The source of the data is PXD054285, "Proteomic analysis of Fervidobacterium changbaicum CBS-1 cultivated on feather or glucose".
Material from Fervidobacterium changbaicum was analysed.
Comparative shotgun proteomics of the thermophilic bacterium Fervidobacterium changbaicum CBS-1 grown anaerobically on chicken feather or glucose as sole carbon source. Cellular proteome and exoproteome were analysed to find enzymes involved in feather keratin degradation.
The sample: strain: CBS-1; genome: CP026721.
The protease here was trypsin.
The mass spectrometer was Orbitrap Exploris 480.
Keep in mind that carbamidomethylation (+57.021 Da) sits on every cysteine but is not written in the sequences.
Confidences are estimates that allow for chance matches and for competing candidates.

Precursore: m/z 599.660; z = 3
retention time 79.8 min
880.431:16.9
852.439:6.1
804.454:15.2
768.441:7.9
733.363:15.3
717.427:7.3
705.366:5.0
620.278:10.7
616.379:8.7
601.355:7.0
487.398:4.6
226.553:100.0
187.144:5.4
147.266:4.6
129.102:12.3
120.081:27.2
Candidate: NRYDAIFISTGLTLGR 0.90
Chemical formula: C80H129N23O24 | Bond coverage: 6 of 15 | Measured neutral mass: 1795.958 Da | Order taken from the database: N1-A5, G11-R16
Labelled peaks:
- 616.379: y6
- 717.427: y7
- 804.454: y8
- 620.278: b5
- 733.363: b6
- 880.431: b7
- 705.366: a6
- 852.439: a7
- 120.081: Imm-F